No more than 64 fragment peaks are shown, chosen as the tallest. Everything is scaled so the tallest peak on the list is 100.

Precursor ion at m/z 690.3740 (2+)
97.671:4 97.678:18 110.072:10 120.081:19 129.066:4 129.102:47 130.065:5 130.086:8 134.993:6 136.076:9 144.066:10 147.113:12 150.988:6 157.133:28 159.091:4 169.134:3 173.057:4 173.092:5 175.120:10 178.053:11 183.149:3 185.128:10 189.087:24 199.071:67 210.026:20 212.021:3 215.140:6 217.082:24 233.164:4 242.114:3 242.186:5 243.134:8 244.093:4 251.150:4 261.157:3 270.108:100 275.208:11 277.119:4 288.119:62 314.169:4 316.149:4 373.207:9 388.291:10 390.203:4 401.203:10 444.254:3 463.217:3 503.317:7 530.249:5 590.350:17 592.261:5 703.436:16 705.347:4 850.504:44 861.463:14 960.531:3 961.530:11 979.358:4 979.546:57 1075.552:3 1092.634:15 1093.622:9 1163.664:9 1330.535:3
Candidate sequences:
1. DTAIEFLSDLKK - 99%
Chemical formula: C62H102N14O21 | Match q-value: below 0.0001 | Source protein: Uncharacterized protein (LtaPh_3665300, A0A640L1S8) | Organism: Leishmania tarentolae | Order not shown by the fragments: D1-T2
Labelled peaks: 270.108 = b3-H2O+, 199.071 = b2-H2O+, 288.119 = b3+, 979.546 = y8+, 129.102 = y1-H2O+, 850.504 = y7+, 157.133 = internal-AI-CO, 189.087 = a2+, 217.082 = b2+, 120.081 = F immonium, 590.350 = y5+, 703.436 = y6+, 1092.634 = y9+, 147.113 = y1+, 275.208 = y2+, 961.530 = y8-H2O+, 401.203 = b4+, 388.291 = y3+, 185.128 = internal-AI, 1163.664 = y10+, 373.207 = a4+, 243.134 = internal-IE, 130.086 = y1-NH3+, 503.317 = y4+, 215.140 = internal-IE-CO, 173.092 = internal-TA, 242.186 = internal-LK, 530.249 = b5+, 277.119 = internal-EF, 316.149 = internal-LSD, 390.203 = internal-IEF, 233.164 = internal-FL-CO, 314.169 = internal-AIE, 261.157 = internal-FL, 463.217 = internal-FLSD

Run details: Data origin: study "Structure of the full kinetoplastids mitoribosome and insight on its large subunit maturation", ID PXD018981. The study's record names Leishmania tarentolae and Trypanosoma cruzi cruzi. Proteins were subjected to digestion with trypsin. The instrument in this experiment was Q Exactive; ions were fragmented by HCD.